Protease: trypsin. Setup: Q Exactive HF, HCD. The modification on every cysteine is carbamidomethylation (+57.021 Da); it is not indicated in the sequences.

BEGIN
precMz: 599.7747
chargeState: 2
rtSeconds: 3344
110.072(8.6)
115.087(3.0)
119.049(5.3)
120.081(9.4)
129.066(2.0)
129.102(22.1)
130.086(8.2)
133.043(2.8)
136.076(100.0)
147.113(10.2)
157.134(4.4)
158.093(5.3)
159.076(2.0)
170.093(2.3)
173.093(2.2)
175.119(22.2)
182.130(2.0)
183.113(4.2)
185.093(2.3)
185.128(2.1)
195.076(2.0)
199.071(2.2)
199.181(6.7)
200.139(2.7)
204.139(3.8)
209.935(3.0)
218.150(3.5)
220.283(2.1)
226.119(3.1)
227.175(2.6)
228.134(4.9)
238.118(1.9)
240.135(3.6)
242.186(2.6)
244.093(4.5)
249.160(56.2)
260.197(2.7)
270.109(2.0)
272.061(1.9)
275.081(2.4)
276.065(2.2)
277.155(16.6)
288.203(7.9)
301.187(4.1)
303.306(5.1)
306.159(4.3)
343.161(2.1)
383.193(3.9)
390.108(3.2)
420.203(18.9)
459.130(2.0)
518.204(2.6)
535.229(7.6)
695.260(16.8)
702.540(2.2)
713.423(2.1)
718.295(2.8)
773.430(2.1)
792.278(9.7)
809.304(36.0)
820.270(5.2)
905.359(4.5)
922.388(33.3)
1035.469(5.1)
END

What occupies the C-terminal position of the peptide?
Arginine, symbol R.

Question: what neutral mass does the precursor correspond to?
1197.535 Da, where the mass equals 2 times (m/z − 1.00728).

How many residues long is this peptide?
Its length is 9 residues.

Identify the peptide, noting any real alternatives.
1) YLLNCDNMR (secure)

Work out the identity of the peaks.
| m/z | ion |
|---|---|
| 175.12 | y1 |
| 306.16 | y2 |
| 420.20 | y3 |
| 535.23 | y4 |
| 695.26 | y5 |
| 809.30 | y6 |
| 922.39 | y7 |
| 1035.47 | y8 |
| 277.16 | b2 |
| 158.09 | y1-NH3 |
| 518.20 | y4-NH3 |
| 792.28 | y6-NH3 |
| 905.36 | y7-NH3 |
| 249.16 | a2 |
| 199.18 | int. LL-CO |
| 200.14 | int. LN-CO |
| 227.18 | int. LL |
| 228.13 | int. LN |
| 275.08 | int. NC |
| 276.07 | int. CD |
| 390.11 | int. NCD |
| 133.04 | imm. C(cam) |
| 136.08 | imm. Y |

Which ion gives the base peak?
m/z 136.076 is assigned as imm. Y, that is, the immonium ion of tyrosine.